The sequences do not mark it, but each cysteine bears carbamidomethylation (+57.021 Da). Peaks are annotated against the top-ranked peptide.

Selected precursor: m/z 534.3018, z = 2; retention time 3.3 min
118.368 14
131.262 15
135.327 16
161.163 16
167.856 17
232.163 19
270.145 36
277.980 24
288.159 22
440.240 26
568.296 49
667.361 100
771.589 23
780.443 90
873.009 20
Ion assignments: 440.240: y3; 568.296: y4; 667.361: y5; 780.443: y6; 288.159: b3; 270.145: b3-H2O
Ranking:
1. SSILVQHQR (0.99)
Modifications: none; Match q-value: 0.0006; Precursor neutral mass: 1066.589 Da

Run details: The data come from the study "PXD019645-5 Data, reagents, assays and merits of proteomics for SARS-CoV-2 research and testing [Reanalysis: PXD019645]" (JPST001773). Proteins were digested with trypsin. For these measurements the instrument was Orbitrap Fusion Lumos.